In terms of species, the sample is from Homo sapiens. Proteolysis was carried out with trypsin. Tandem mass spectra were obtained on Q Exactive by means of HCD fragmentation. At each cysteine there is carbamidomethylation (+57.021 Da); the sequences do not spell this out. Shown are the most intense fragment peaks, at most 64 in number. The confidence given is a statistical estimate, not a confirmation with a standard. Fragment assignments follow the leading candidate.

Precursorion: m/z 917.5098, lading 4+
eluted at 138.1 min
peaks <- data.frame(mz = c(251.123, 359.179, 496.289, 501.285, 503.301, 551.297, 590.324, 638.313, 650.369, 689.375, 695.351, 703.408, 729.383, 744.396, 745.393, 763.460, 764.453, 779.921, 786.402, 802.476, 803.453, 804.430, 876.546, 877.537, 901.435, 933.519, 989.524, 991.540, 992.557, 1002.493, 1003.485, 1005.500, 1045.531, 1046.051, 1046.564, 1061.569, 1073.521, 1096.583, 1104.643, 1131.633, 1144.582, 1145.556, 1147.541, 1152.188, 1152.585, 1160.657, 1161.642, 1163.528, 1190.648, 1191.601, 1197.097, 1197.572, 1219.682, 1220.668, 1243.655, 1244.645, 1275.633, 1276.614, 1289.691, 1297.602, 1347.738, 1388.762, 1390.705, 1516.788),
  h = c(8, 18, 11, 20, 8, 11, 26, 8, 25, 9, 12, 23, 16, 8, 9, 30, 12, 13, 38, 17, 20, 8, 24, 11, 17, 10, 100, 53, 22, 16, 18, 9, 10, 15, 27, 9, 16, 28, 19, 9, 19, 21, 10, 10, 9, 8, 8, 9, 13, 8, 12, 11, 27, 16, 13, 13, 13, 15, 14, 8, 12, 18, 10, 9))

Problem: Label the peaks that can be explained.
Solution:
590.324  y5
703.408  y6 +I
802.476  y7 +V
933.519  y8 +M
1061.569  y9 +Q
1289.691  y11 +VE
1388.762  y12 +V
1516.788  y13 +Q
989.524  y18(2+)
1046.051  y19(2+) +L
1096.583  y20(2+) +T
551.297  b6
650.369  b7 +V
763.460  b8 +L
876.546  b9 +L
991.540  b10 +D
496.289  b10(2+)
1104.643  b11 +L
1219.682  b12 +D
1347.738  b13 +Q
729.383  b14-H2O(2+)
779.921  b15-H2O(2+)
359.179  internal QMV

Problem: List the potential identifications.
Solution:
1. TLAHGAVLLDLDQQTLPGVAHQVVEQMVISDQIK: high

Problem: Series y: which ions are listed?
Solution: y5, y6, y7, y8, y9, y11, y12, y13, y18, y19 and y20.